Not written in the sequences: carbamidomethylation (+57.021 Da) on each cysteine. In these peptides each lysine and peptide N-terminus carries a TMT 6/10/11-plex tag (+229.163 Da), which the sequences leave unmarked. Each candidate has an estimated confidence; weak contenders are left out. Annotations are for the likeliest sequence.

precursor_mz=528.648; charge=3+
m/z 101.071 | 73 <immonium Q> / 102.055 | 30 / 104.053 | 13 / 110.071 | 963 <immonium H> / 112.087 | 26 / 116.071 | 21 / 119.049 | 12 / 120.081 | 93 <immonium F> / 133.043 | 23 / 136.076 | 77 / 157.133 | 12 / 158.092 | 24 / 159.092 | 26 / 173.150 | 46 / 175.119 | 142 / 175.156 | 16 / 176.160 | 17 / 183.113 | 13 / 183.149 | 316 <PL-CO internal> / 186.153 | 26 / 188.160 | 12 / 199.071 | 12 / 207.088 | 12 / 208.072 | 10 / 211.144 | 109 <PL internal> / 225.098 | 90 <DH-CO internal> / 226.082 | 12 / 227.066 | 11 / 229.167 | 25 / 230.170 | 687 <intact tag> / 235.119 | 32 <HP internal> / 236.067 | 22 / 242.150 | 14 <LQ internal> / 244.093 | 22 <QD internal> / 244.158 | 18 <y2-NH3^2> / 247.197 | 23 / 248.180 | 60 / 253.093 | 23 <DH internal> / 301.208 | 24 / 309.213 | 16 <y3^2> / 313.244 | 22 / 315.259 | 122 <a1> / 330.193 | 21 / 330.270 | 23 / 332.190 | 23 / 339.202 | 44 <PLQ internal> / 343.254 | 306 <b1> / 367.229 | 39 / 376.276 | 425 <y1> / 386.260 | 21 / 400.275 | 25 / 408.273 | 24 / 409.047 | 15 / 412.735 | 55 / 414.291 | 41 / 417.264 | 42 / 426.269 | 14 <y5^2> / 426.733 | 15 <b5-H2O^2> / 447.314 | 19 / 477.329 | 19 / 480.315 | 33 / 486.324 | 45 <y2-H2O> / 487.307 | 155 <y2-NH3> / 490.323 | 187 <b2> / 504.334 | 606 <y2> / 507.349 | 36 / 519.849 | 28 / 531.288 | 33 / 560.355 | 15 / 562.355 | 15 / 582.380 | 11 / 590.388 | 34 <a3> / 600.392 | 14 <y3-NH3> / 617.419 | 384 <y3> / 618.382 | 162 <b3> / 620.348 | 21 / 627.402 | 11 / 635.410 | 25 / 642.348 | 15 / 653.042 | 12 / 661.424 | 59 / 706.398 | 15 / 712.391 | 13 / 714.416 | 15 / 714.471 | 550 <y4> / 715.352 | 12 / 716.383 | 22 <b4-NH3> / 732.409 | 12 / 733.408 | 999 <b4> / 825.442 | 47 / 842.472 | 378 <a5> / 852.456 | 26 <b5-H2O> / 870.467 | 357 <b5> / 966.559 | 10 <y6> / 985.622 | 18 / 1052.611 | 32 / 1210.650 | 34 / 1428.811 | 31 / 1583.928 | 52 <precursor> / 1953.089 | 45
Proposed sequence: IFQDHPLQK
Confidence in the match: firm
Other candidates: none found
Mods: only the fixed ones
Chemical formula: C68[13C]8H120N16[15N]2O18
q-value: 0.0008
Neutral mass: 1582.922 Da
Order not shown by the fragments: none

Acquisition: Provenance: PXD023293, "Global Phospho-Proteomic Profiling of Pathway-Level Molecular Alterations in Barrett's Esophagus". Sample organism: Homo sapiens. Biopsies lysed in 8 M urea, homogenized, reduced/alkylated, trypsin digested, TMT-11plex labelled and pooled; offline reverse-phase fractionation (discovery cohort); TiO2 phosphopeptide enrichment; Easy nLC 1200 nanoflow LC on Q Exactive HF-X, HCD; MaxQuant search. Recorded for this sample: material: esophageal biopsy; multiplexed: Barrett's esophagus, paired adjacent normal and non-Barrett's control biopsies. Proteolysis was carried out with trypsin. Instrument | Q Exactive HF-X. Peaks come from MaxQuant's processed lists, in which most multiply charged fragments are given as 1+.